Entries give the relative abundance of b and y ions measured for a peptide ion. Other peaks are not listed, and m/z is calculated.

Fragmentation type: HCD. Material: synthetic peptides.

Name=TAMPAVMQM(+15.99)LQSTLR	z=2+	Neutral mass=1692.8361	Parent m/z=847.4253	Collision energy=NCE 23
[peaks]
1. 173.09, 48 "b2"
2. 175.12, 48 "y1"
3. 304.13, 48 "b3"
4. 472.22, 24 "b5"
5. 476.28, 95 "y4"
6. 571.29, 71 "b6"
7. 604.34, 48 "y5"
8. 695.86, 999 "y12++"
9. 717.43, 48 "y6"
10. 761.38, 380 "y13++"
11. 992.52, 48 "y8"
12. 1090.51, 24 "b10"
13. 1123.56, 119 "y9"
14. 1218.57, 48 "b11"
15. 1222.63, 24 "y10"
16. 1390.72, 95 "y12"
END

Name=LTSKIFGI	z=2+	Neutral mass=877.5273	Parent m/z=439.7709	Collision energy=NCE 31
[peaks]
1. 132.10, 350 "y1"
2. 189.12, 300 "y2"
3. 215.14, 440 "b2"
4. 336.19, 180 "y3"
5. 430.27, 729 "b4"
6. 449.28, 100 "y4"
7. 664.40, 999 "y6"
8. 690.42, 90 "b6"
9. 747.44, 220 "b7"
10. 765.45, 829 "y7"
END

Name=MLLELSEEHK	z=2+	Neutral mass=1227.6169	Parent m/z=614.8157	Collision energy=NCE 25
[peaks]
1. 147.11, 70 "y1"
2. 245.13, 919 "b2"
3. 284.17, 130 "y2"
4. 358.22, 240 "b3"
5. 371.69, 10 "y6++"
6. 413.21, 60 "y3"
7. 436.21, 30 "y7++"
8. 487.26, 220 "b4"
9. 492.75, 659 "y8++"
10. 542.26, 90 "y4"
11. 549.30, 260 "y9++"
12. 600.34, 60 "b5"
13. 629.29, 460 "y5"
14. 687.37, 10 "b6"
15. 742.37, 539 "y6"
16. 871.42, 679 "y7"
17. 945.46, 10 "b8"
18. 984.50, 999 "y8"
19. 1082.52, 30 "b9"
20. 1097.58, 120 "y9"
END

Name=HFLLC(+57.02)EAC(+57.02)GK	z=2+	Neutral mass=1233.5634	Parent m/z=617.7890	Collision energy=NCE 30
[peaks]
1. 147.11, 160 "y1"
2. 204.13, 200 "y2"
3. 285.13, 939 "b2"
4. 364.16, 300 "y3"
5. 398.22, 210 "b3"
6. 400.69, 30 "b6++"
7. 435.20, 230 "y4"
8. 436.21, 40 "b7++"
9. 511.30, 140 "b4"
10. 549.26, 20 "y9++"
11. 564.24, 100 "y5"
12. 671.33, 70 "b5"
13. 724.28, 330 "y6"
14. 800.38, 120 "b6"
15. 837.36, 460 "y7"
16. 871.41, 130 "b7"
17. 950.44, 999 "y8"
18. 1031.44, 70 "b8"
19. 1088.47, 30 "b9"
20. 1097.51, 549 "y9"
END

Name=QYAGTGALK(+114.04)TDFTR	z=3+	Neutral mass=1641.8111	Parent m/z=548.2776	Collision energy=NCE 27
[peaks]
1. 175.12, 80 "y1"
2. 276.17, 50 "y2"
3. 292.13, 60 "b2"
4. 320.16, 30 "y5++"
5. 363.17, 30 "b3"
6. 423.24, 250 "y3"
7. 441.23, 390 "y6++"
8. 497.77, 250 "y7++"
9. 521.24, 40 "b5"
10. 533.29, 80 "y8++"
11. 538.26, 320 "y4"
12. 553.29, 20 "b10++"
13. 561.80, 170 "y9++"
14. 612.32, 110 "y10++"
15. 639.31, 999 "y5"
16. 640.83, 250 "y11++"
17. 649.29, 60 "b7"
18. 676.35, 260 "y12++"
19. 757.88, 50 "y13++"
20. 762.38, 100 "b8"
21. 881.45, 330 "y6"
22. 994.53, 110 "y7"
23. 1122.59, 40 "y9"
END

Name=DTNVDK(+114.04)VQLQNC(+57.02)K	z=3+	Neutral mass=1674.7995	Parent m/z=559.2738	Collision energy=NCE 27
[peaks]
1. 147.11, 80 "y1"
2. 217.08, 390 "b2"
3. 275.13, 20 "y4++"
4. 307.14, 150 "y2"
5. 331.12, 280 "b3"
6. 331.67, 90 "y5++"
7. 394.18, 20 "b6++"
8. 395.70, 70 "y6++"
9. 421.19, 430 "y3"
10. 430.19, 190 "b4"
11. 443.72, 40 "b7++"
12. 445.23, 30 "y7++"
13. 507.75, 40 "b8++"
14. 545.22, 60 "b5"
15. 549.24, 549 "y4"
16. 564.29, 30 "b9++"
17. 566.30, 200 "y8++"
18. 623.81, 619 "y9++"
19. 662.33, 999 "y5"
20. 673.35, 440 "y10++"
21. 730.37, 639 "y11++"
22. 780.89, 40 "y12++"
23. 787.36, 150 "b6"
24. 790.39, 759 "y6"
25. 886.43, 120 "b7"
26. 889.46, 360 "y7"
27. 1014.49, 60 "b8"
28. 1131.59, 20 "y8"
29. 1246.62, 80 "y9"
END

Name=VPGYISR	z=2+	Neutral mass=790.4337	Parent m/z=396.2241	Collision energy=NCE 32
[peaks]
1. 175.12, 589 "y1"
2. 197.13, 30 "b2"
3. 262.15, 70 "y2"
4. 346.69, 410 "y6++"
5. 375.24, 130 "y3"
6. 538.30, 240 "y4"
7. 595.32, 999 "y5"
8. 692.37, 300 "y6"
END

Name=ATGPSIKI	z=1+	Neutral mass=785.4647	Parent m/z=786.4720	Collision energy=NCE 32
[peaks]
1. 260.20, 999 "y2"
2. 327.17, 125 "b4"
3. 373.28, 225 "y3"
4. 414.20, 287 "b5"
5. 527.28, 487 "b6"
6. 557.37, 462 "y5"
7. 614.39, 687 "y6"
8. 655.38, 150 "b7"
9. 715.43, 225 "y7"
END

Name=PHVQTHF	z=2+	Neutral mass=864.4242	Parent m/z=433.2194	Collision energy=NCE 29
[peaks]
1. 166.09, 90 "y1"
2. 235.12, 919 "b2"
3. 303.15, 330 "y2"
4. 334.19, 60 "b3"
5. 350.68, 120 "b6++"
6. 384.69, 999 "y6++"
7. 404.19, 170 "y3"
8. 462.25, 80 "b4"
9. 532.25, 150 "y4"
10. 563.29, 110 "b5"
11. 631.32, 539 "y5"
12. 700.35, 30 "b6"
13. 768.38, 220 "y6"
END

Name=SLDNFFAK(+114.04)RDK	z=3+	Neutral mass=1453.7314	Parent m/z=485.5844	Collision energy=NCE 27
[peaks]
1. 147.11, 10 "y1"
2. 201.12, 90 "b2"
3. 418.24, 10 "y3"
4. 439.75, 30 "y6++"
5. 513.28, 60 "y7++"
6. 570.30, 140 "y8++"
7. 627.81, 999 "y9++"
8. 660.38, 20 "y4"
9. 684.36, 90 "y10++"
10. 731.42, 40 "y5"
11. 878.48, 40 "y6"
12. 1025.55, 10 "y7"
END

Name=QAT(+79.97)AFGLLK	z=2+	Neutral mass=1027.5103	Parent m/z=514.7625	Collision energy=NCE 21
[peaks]
1. 147.11, 430 "y1"
2. 200.10, 180 "b2"
3. 260.20, 460 "y2"
4. 373.28, 100 "y3"
5. 381.12, 100 "b3"
6. 415.21, 20 "y7++"
7. 430.30, 999 "y4"
8. 450.73, 40 "y8++"
9. 452.15, 30 "b4"
10. 577.37, 979 "y5"
11. 648.41, 400 "y6"
12. 769.33, 30 "b7"
13. 829.42, 260 "y7"
14. 882.41, 40 "b8"
15. 900.46, 90 "y8"
END